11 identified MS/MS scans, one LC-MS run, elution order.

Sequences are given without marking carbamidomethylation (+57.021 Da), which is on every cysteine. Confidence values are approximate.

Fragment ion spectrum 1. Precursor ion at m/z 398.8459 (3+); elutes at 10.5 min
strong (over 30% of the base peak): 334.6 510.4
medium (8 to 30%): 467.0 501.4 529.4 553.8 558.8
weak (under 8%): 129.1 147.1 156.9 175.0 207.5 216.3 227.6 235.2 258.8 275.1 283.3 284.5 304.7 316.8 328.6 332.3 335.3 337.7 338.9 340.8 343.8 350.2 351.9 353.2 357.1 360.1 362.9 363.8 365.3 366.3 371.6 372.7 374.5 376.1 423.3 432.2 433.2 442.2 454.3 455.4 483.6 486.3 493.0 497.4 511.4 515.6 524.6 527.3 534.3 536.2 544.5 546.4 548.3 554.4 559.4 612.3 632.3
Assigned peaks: 147.1 -> y1, 454.3 -> y4, 529.4 -> y9^2+, 235.2 -> b2, 350.2 -> b3, 612.3 -> b5, 455.4 -> y4 isotope
Likeliest peptide: HPDM[Oxidation]DEAVHK
Conf.: probable, 90%
Mods: oxidation on M4; Molecular formula: C49H75N15O18S; Mass error: +2.0 ppm; Residues the ladder does not order: M4-D5, A7-H9

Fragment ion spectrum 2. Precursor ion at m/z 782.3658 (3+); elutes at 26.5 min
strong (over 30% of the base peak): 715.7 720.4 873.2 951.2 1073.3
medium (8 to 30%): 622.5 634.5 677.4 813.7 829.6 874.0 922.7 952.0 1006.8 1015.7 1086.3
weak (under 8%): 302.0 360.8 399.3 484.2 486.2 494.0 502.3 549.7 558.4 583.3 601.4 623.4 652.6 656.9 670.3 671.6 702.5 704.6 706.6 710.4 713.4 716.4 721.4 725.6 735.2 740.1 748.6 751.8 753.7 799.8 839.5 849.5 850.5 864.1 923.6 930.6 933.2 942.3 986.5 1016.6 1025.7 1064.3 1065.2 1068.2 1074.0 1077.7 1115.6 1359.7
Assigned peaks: 399.3 -> y3, 486.2 -> y4, 720.4 -> y6, 360.8 -> y6^2+, 849.5 -> y7, 986.5 -> y8, 1115.6 -> y9, 558.4 -> y9^2+, 622.5 -> y10^2+, 829.6 -> y14^2+, 873.2 -> y15^2+, 922.7 -> y16^2+, 951.2 -> y17^2+, 634.5 -> y17^3+, 1015.7 -> y18^2+, 677.4 -> y18^3+, 1073.3 -> y19^2+, 502.3 -> b5, 601.4 -> b6, 1359.7 -> b13, 813.7 -> b15^2+, 930.6 -> b17^2+, 1086.3 -> b20^2+, 1006.8 -> y18-H2O^2+, 484.2 -> b5-H2O, 583.3 -> b6-H2O, 670.3 -> b7-H2O, 715.7 -> y12^2+ or y19^3+, 721.4 -> y6 isotope, 850.5 -> y7 isotope
Likeliest peptide: SLDEGVSVEGEKEHEPHSSHR
Conf.: confident, 99%
Mods: none; Molecular formula: C96H149N31O38; Mass error: +3.2 ppm; Residues the ladder does not order: S1-L2, V8-E11, P16-H17, S19-H20

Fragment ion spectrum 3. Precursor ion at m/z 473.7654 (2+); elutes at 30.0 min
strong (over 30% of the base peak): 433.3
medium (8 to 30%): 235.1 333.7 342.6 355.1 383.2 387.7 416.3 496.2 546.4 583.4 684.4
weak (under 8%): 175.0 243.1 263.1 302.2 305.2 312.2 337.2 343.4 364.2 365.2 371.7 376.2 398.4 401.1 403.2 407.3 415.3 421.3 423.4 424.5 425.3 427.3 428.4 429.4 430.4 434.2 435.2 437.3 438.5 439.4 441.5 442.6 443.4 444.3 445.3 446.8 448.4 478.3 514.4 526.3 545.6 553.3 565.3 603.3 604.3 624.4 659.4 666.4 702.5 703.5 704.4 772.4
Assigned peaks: 305.2 -> y3, 376.2 -> y4, 433.3 -> y5, 546.4 -> y6, 659.4 -> y7, 514.4 -> b5, 415.3 -> y5-H2O, 416.3 -> y5-NH3, 383.2 -> b4-H2O, 496.2 -> b5-H2O, 553.3 -> b6-H2O, 624.4 -> b7-H2O, 434.2 -> y5 isotope
Likeliest peptide: EGTLLGASAK
Conf.: confident, 99%
Mods: none; Molecular formula: C40H71N11O15; Mass error: +3.3 ppm; Residues the ladder does not order: E1-T3, S8-K10

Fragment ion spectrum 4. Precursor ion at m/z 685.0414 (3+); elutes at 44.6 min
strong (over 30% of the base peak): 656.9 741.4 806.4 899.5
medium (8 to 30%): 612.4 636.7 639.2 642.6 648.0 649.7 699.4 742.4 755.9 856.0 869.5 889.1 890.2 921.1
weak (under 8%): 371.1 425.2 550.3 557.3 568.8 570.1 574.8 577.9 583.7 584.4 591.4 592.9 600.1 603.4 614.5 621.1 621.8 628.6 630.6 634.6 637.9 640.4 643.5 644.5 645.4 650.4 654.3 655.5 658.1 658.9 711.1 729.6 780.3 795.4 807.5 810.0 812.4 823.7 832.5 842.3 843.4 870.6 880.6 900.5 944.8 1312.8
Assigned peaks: 557.3 -> y5, 741.4 -> y7, 812.4 -> y8, 869.5 -> y9, 577.9 -> y12^2+, 642.6 -> b6, 729.6 -> b7, 592.9 -> b12^2+, 1312.8 -> b14, 656.9 -> b14^2+, 612.4 -> b13-H2O^2+, 648.0 -> b14-H2O^2+, 899.5 -> b9 or y19^2+, 643.5 -> b6 isotope, 742.4 -> y7 isotope, 870.6 -> y9 isotope
Likeliest peptide: RVLSADSLGPTSGAPSPAITR
Conf.: confident, 99%
Mods: none; Molecular formula: C87H149N27O30; Mass error: +2.9 ppm; Residues the ladder does not order: R1-D6, L8-G9, P10-S12, P15-S16, P17-R21

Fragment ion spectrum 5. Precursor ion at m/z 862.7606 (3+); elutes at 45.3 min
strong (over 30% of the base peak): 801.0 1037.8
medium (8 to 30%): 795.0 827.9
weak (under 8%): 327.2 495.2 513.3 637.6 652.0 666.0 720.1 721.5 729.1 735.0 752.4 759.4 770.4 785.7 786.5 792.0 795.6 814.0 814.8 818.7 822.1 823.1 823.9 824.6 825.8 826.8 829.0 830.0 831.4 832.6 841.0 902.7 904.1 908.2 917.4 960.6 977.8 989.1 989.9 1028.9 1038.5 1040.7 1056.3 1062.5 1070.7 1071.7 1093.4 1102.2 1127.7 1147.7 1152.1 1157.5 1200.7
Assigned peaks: 831.4 -> y8, 1070.7 -> y11, 720.1 -> y15^2+, 960.6 -> y19^2+, 1037.8 -> y21^2+, 735.0 -> y22^3+, 1200.7 -> y24^2+, 801.0 -> y24^3+, 513.3 -> b5, 795.0 -> y24-H2O^3+, 832.6 -> y8 isotope, 1071.7 -> y11 isotope
Likeliest peptide: DAPTQPGSQEHPTLGPAAPVCAGSLK
Conf.: probable, 90%
Mods: only the fixed ones; Molecular formula: C110H176N32O38S; Mass error: +2.2 ppm; Residues the ladder does not order: D1-A2, P3-T4, P6-G7, S8-H11, P12-G15, P16-A18, P19-K26

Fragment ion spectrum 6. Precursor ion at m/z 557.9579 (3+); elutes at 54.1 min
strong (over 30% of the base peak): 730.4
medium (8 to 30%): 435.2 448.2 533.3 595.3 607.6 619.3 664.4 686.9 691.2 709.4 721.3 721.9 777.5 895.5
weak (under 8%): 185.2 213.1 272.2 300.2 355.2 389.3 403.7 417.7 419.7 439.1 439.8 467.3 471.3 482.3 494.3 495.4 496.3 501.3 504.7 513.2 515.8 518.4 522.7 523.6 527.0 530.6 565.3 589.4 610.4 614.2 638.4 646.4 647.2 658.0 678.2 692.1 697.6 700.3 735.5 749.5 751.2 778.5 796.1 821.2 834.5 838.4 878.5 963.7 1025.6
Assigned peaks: 435.2 -> y3, 595.3 -> y4, 709.4 -> y5, 838.4 -> y6, 895.5 -> y7, 448.2 -> y7^2+, 504.7 -> y8^2+, 533.3 -> y9^2+, 638.4 -> y11^2+, 686.9 -> y12^2+, 730.4 -> y13^2+, 213.1 -> b2, 300.2 -> b3, 494.3 -> b5, 607.6 -> b6, 664.4 -> b7, 777.5 -> b8, 834.5 -> b9, 963.7 -> b10, 619.3 -> b12^2+, 691.2 -> y5-H2O, 721.3 -> y13-H2O^2+, 589.4 -> b6-H2O, 185.2 -> a2, 272.2 -> a3, 778.5 -> b8 isotope
Likeliest peptide: VISPPLGLGENCPYR
Conf.: confident, 99%
Mods: only the fixed ones; Molecular formula: C74H118N20O22S; Mass error: +4.1 ppm; Residues the ladder does not order: V1-I2, P13-R15

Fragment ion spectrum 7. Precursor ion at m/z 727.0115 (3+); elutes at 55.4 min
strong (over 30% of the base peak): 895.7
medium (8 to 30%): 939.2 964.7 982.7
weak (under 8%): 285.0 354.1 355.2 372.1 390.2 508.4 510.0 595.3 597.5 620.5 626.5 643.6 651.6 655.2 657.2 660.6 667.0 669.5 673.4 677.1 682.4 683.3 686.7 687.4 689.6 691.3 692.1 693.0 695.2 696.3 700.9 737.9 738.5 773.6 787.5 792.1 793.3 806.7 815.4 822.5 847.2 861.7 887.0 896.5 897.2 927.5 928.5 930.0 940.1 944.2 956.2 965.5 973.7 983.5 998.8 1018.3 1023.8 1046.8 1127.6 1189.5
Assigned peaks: 737.9 -> y12^2+, 773.6 -> y13^2+, 847.2 -> y14^2+, 895.7 -> y15^2+, 597.5 -> y15^3+, 939.2 -> y16^2+, 982.7 -> y17^2+, 1018.3 -> y18^2+, 930.0 -> y16-H2O^2+, 372.1 -> b5-H2O
Likeliest peptide: SGASSPFAPHLENDYCSLVK
Conf.: confident, 99%
Mods: only the fixed ones; Molecular formula: C95H143N25O32S; Mass error: +3.4 ppm; Residues the ladder does not order: S1-G2, P9-K20

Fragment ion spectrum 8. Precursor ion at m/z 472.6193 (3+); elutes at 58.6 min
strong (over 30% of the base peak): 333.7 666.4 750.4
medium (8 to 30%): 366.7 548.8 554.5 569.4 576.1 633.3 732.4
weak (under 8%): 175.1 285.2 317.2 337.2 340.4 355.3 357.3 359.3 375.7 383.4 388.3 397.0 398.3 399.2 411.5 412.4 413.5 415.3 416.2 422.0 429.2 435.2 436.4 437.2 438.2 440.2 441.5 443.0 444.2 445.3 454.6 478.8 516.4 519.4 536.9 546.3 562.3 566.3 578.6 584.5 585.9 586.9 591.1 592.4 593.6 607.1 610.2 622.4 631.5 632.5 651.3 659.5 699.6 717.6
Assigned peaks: 175.1 -> y1, 569.4 -> y5, 666.4 -> y6, 333.7 -> y6^2+, 554.5 -> y11^2+, 651.3 -> b8, 750.4 -> b9, 633.3 -> b8-H2O, 732.4 -> b9-H2O, 366.7 -> b9-H2O^2+
Likeliest peptide: GPPGAGLTVPPALLR
Conf.: confident, 99%
Mods: none; Molecular formula: C65H110N18O17; Mass error: +4.5 ppm; Residues the ladder does not order: G1-G4, A5-T8, P11-L14

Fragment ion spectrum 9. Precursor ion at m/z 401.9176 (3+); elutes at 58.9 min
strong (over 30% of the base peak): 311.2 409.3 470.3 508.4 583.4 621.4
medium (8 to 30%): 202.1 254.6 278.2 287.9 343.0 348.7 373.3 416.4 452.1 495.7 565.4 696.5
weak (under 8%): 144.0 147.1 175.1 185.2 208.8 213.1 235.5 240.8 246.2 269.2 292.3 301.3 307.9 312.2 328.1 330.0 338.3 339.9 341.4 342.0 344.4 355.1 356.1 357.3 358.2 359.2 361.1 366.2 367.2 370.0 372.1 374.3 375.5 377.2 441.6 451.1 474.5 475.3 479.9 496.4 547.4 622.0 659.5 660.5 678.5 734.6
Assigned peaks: 147.1 -> y1, 246.2 -> y2, 409.3 -> y3, 508.4 -> y4, 254.6 -> y4^2+, 621.4 -> y5, 311.2 -> y5^2+, 416.4 -> y7^2+, 452.1 -> y8^2+, 373.3 -> b4, 470.3 -> b5, 583.4 -> b6, 696.5 -> b7, 348.7 -> b7^2+, 565.4 -> b6-H2O
Likeliest peptide: TSLAPIIVYVK
Conf.: confident, 99%
Mods: none; Molecular formula: C58H98N12O15; Mass error: +2.9 ppm; Residues the ladder does not order: T1-L3

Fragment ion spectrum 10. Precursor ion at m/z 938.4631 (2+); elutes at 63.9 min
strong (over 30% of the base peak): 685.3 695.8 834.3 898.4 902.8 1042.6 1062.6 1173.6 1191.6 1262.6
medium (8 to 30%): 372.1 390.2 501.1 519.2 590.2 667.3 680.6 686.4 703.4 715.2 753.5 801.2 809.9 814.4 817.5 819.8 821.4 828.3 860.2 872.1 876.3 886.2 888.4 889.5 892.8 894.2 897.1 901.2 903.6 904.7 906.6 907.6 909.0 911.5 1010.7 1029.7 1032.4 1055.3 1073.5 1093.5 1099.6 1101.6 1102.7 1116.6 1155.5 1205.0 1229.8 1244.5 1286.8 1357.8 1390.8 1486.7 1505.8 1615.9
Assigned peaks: 390.2 -> y3, 519.2 -> y4, 590.2 -> y5, 703.4 -> y6, 834.3 -> y7, 1062.6 -> y9, 1191.6 -> y10, 1262.6 -> y11, 1390.8 -> y12, 695.8 -> y12^2+, 1505.8 -> y13, 753.5 -> y13^2+, 809.9 -> y14^2+, 902.8 -> y15^2+, 685.3 -> b6, 814.4 -> b7, 1042.6 -> b9, 1173.6 -> b10, 1286.8 -> b11, 1357.8 -> b12, 1486.7 -> b13, 1615.9 -> b14
Likeliest peptide: AWIDKAEEVMLAEENK
Conf.: confident, 99%
Mods: none; Molecular formula: C82H130N20O28S; Mass error: +1.7 ppm; Residues the ladder does not order: E8-V9, N15-K16

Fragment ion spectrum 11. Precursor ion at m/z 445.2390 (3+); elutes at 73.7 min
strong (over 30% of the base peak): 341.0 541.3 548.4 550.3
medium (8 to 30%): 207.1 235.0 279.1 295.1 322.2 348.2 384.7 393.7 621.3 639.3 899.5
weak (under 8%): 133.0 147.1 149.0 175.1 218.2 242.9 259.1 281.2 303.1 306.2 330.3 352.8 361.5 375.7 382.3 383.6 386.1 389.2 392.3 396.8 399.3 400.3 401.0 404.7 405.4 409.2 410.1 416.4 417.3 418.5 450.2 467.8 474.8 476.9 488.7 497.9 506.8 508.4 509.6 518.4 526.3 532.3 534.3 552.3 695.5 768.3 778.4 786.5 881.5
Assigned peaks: 175.1 -> y1, 322.2 -> y2, 548.4 -> y4, 695.5 -> y5, 348.2 -> y5^2+, 476.9 -> y8^2+, 550.3 -> y9^2+, 235.0 -> b2, 382.3 -> b3, 526.3 -> b5, 639.3 -> b6, 786.5 -> b7, 393.7 -> b7^2+, 899.5 -> b8, 450.2 -> b8^2+, 506.8 -> b9^2+, 541.3 -> y9-H2O^2+, 621.3 -> b6-H2O, 384.7 -> b7-H2O^2+, 881.5 -> b8-H2O, 497.9 -> b9-H2O^2+, 207.1 -> a2
Likeliest peptide: SFFGSLM[Oxidation]LLFR
Conf.: confident, 99%
Mods: oxidation on M7; Molecular formula: C64H96N14O15S; Mass error: +3.8 ppm; Residues the ladder does not order: S1-F2, G4-S5

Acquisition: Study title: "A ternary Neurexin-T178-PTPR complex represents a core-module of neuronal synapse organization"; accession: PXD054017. The study's record names Mus musculus and Rattus norvegicus. The sample: material: brain membrane fraction; treatment: affinity purification with anti-CAC1E; method: Orbitrap Elite, CID top10. The proteins had been digested by trypsin. Dissociation method: CID. Expect fragment mass errors of up to 0.5 m/z.